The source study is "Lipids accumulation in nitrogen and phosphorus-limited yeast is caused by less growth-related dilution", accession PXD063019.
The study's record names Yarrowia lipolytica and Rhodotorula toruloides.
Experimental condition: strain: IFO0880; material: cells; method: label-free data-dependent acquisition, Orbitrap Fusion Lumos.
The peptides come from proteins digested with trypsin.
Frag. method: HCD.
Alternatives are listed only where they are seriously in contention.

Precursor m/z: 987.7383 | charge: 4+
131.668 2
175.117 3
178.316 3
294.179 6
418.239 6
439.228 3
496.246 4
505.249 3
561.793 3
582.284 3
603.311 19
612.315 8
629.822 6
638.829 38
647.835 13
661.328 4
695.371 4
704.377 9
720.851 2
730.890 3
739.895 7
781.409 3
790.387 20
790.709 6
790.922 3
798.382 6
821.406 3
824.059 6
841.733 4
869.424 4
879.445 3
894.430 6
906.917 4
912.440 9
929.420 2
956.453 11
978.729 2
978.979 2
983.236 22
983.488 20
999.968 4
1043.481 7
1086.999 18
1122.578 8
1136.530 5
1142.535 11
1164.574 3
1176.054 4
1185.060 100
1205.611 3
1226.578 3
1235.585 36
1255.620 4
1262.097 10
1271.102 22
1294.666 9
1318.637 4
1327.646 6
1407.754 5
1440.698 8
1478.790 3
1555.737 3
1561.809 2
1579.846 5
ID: TLSHPTSTSPITALATPVSSSVQEDGQIWSAHQDGSVR
Assignment confidence: confident, 99%
PTMs: none | Elemental formula: C168H267N49O61 | Calculated monoisotopic mass: 3946.9297 Da | Cleavages seen: 24 of 37 | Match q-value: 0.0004 | From protein: BY PROTMAP: gi|472585965|gb|EMS23507.1| U3 small nucleolar RNA-associated protein 5 [Rhodosporidium toruloides NP11] gi|647395637|emb|CDR37218.1| RHTO0S02e12156g1_1 [Rhodosporidium toruloides] (FGENESH: predicted gene_5.162, A0A0K3CHR6) | Species: Rhodotorula toruloides | Precursor neutral mass: 3946.924 Da
Peak assignments: y1 = 175.117 | y4 = 418.239 | b4 = 439.228 | b10-H2O 2+ = 496.246 | b10 2+ = 505.249 | b11 2+ = 561.793 | b12-H2O 2+ = 603.311 | b12 2+ = 612.315 | b13-H2O 2+ = 638.829 | b13 2+ = 647.835 | y6 = 661.328 | b14-H2O 2+ = 695.371 | b14 2+ = 704.377 | y13 2+ = 720.851 | b15-H2O 2+ = 730.890 | b15 2+ = 739.895 | b16-H2O 2+ = 781.409 | y7 = 798.382 | y23 3+ = 824.059 | y8 = 869.424 | b9-H2O = 894.430 | y16 2+ = 906.917 | b9 = 912.440 | y9 = 956.453 | prec-H2O 4+ = 983.236 | prec-NH3 4+ = 983.488 | y18 2+ = 999.968 | y19 2+ = 1043.481 | y20 2+ = 1086.999 | b11 = 1122.578 | y21 2+ = 1136.530 | y10 = 1142.535 | y22-H2O 2+ = 1176.054 | y22 2+ = 1185.060 | b12-H2O = 1205.611 | y23-H2O 2+ = 1226.578 | y23 2+ = 1235.585 | y11 = 1255.620 | y24-H2O 2+ = 1262.097 | y24 2+ = 1271.102 | b13 = 1294.666 | y25-H2O 2+ = 1318.637 | y25 2+ = 1327.646 | b14 = 1407.754 | y13 = 1440.698 | b15 = 1478.790 | y14 = 1555.737 | b16-H2O = 1561.809 | b16 = 1579.846